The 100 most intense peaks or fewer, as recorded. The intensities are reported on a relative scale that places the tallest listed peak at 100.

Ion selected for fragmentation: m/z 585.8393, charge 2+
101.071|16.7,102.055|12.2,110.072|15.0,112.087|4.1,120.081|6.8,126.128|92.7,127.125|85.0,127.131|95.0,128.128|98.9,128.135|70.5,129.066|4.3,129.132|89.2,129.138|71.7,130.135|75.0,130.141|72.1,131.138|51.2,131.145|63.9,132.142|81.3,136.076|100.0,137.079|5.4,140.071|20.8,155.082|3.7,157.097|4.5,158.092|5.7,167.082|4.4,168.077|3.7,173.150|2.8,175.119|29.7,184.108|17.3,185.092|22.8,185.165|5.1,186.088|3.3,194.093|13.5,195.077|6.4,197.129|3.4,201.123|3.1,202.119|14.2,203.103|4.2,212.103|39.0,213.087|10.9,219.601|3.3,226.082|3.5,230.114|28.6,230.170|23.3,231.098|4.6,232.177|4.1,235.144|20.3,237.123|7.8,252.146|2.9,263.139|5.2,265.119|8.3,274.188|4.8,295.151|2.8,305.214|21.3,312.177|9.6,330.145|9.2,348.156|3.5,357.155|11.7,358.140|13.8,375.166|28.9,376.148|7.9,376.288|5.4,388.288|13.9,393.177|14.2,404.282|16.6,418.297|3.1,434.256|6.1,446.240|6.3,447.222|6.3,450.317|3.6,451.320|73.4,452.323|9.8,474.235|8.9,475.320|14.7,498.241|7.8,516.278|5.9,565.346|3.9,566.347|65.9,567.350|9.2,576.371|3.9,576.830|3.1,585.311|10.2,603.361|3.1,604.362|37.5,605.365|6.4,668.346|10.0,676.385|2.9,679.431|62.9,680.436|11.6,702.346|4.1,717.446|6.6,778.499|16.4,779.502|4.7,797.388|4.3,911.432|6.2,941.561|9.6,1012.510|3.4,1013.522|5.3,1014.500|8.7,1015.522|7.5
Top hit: QTYVLDK[TMTpro] (confidence 98%)
Monoisotopic mass: 1169.6617 Da
Error: +2.0 ppm
Bond coverage: 5 of 6
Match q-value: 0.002
Ions assigned:
101.071  a(1)+
126.128  reporter
127.125  reporter
127.131  reporter
128.128  reporter
128.135  reporter
129.132  reporter
129.138  reporter
130.135  reporter
130.141  reporter
131.138  reporter
131.145  reporter
132.142  reporter
136.076  immonium Y
137.079  immonium Y isotope
202.119  a(2)+
212.103  b(2)-H2O+
213.087  b(2)-NH3+
230.114  b(2)+
235.144  int(YV-CO)
237.123  int(TY-CO)
263.139  int(YV)
265.119  int(TY)
305.214  cleaved tag
375.166  b(3)-H2O+
376.148  b(3)-NH3+
393.177  b(3)+
451.320  y(1)+
452.323  y(1)+ isotope
474.235  b(4)-H2O+
566.347  y(2)+
567.350  y(2)+ isotope
576.830  precursor-H2O++
679.431  y(3)+
680.436  y(3)+ isotope
702.346  b(6)-H2O+
778.499  y(4)+
779.502  y(4)+ isotope
941.561  y(5)+

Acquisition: Organism(s): Arabidopsis thaliana. Experimental condition: material: seedlings; medium: MS solid medium. Digestion enzyme: trypsin. Instrument and fragmentation method: Q Exactive HF, HCD.